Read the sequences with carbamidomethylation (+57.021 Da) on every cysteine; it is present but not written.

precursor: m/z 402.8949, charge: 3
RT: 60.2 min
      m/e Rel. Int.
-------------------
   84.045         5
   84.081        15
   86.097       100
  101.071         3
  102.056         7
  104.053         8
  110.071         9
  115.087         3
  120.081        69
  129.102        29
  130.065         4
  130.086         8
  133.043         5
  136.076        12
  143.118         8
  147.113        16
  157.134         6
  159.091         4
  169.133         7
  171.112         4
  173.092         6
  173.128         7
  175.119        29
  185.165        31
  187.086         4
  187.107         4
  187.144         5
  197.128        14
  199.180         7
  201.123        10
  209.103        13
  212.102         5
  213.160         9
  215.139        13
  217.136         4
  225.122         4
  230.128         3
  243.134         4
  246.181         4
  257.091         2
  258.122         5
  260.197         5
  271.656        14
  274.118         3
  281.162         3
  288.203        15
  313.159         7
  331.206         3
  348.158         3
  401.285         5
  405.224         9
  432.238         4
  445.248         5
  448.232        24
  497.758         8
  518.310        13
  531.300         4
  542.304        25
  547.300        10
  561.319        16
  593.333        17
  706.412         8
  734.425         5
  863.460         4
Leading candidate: HAPVLFPNVGR
Conf.: strong, 95%
Modifications: none
Elemental formula: C56H87N17O13
Calculated mass: 1205.6669 Da
Mass error: -3.4 ppm
Bond coverage: 7 of 10
Order taken from the database: H1-A2, P3-V4, V9-G10
Interpreted peaks:
86.10,immonium L/I
110.07,immonium H
120.08,immonium F
169.13,internal PV-CO
175.12,y(1)
185.17,internal VL-CO
197.13,internal PV
209.10,b(2)
212.10,internal PN
213.16,internal VL
271.66,y(5)++
331.21,y(3)
405.22,b(4)
445.25,y(4)
518.31,b(5)
542.30,y(5)

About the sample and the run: Digestion protease: trypsin.